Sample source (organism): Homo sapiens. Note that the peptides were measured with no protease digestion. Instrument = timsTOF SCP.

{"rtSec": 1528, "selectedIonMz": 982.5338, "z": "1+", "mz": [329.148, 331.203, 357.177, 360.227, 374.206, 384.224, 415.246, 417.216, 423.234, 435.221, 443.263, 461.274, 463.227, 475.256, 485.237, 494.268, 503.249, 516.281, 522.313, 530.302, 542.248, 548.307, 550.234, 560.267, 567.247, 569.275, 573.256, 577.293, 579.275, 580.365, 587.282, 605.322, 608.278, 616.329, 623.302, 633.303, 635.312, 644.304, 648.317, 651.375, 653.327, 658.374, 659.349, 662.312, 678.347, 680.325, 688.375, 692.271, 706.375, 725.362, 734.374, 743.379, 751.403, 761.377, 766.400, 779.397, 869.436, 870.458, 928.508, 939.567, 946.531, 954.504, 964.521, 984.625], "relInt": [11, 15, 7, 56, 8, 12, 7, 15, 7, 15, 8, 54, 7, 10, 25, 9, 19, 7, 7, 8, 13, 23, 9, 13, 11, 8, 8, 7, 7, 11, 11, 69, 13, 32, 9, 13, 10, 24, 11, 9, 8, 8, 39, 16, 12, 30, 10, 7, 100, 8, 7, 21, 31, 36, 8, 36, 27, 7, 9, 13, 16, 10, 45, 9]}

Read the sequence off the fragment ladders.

A precursor at m/z 982.5338 with charge 1+ means a neutral mass of 981.527 Da.

From the C-terminus, the y series, with water plus one proton (19.018) as its origin:
y? 360.227: +341.209 = a gap, left open
y? 461.274: +101.047 = T
y? 548.307: +87.033 = S
y? 605.322: +57.015 = G
y? 706.375: +101.053 = T
y? 869.436: +163.061 = Y
The last y ion falls 113.10 short of MH+, which corresponds to L/I

b ladder from the N-terminus, baseline proton = 1.007:
b? 435.221: +434.214 = a gap, left open
b? 623.302: +188.081 = tentatively G + M, or S + T, order unknown
b? 680.325: +57.023 = G
b? 779.397: +99.072 = V
Last b -> MH+ - H2O (whole peptide): 185.13 = tentatively G + K, order unknown

The steps fix LYTGSTGV<185.13>, where a mass stands for residues that they leave open. Read L as L or I.

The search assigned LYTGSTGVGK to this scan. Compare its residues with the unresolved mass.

185.13 = GK (calculated 185.116)
Calculated mass 981.513 Da; observed 981.527 Da.

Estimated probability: 99%
Explained peaks: 360.227 [y4], 435.221 [b4], 443.263 [y5-H2O], 461.274 [y5], 530.302 [y6-H2O], 548.307 [y6], 605.322 [y7], 623.302 [b6], 662.312 [b7-H2O], 680.325 [b7], 688.375 [y8-H2O], 706.375 [y8], 751.403 [a8], 761.377 [b8-H2O], 779.397 [b8], 869.436 [y9], 964.521 [prec-H2O]